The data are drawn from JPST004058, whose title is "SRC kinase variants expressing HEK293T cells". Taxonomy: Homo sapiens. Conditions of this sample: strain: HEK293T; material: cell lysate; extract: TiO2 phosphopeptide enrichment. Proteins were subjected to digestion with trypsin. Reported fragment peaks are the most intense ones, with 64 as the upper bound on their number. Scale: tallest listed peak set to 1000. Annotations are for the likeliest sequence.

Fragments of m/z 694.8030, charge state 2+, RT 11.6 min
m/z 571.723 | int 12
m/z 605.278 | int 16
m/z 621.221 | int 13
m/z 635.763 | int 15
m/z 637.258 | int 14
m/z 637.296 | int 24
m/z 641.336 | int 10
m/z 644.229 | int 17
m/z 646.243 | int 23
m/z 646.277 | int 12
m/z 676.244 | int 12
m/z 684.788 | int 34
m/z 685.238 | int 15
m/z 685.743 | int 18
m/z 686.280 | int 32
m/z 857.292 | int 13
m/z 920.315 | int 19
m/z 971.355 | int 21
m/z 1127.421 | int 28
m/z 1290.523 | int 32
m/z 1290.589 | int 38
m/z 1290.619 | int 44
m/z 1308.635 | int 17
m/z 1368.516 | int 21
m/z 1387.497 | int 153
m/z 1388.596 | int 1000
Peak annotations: 641.336 b6+, 686.280 precursor-NH3++, 920.315 y7+, 1388.596 precursor+
Candidate: RALQGDY[+79.9663]DQSR
Match confidence: low